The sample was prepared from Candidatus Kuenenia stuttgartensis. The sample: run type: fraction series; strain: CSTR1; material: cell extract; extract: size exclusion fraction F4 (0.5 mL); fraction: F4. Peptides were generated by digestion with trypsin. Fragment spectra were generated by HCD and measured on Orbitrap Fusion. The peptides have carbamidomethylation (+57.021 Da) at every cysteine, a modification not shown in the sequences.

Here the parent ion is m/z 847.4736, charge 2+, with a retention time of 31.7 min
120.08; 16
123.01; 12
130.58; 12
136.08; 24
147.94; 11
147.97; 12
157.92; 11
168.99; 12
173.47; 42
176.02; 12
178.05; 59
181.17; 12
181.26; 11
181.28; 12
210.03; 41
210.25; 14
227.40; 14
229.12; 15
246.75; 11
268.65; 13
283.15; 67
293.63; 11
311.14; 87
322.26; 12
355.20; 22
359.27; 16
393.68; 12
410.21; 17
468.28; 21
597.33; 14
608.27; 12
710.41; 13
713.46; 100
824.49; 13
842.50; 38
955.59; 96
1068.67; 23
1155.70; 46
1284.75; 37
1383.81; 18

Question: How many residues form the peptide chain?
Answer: The peptide is 15 residues long.

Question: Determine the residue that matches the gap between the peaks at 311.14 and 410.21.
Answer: The two peaks differ by 99.07; this matches valine (V), residue mass 99.07.

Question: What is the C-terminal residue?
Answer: K, that is, lysine.

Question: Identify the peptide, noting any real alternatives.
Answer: YFVESILEPSAVIVK
Confidence: confident

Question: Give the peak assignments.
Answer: immonium F at 120.08; immonium Y at 136.08; VE internal at 229.12; a2 at 283.15; b2 at 311.14; PSAV internal at 355.20; y3 at 359.27; b3 at 410.21; PSAVI internal at 468.28; b5-H2O at 608.27; y7 at 713.46; y8-H2O at 824.49; y8 at 842.50; y9 at 955.59; y10 at 1068.67; y11 at 1155.70; y12 at 1284.75; y13 at 1383.81

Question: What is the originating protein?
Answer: Hypothetical (Diheme) protein (KsCSTR_07890, Q1PZE6, Kuenenia stuttgartiensis), residues 220 to 234.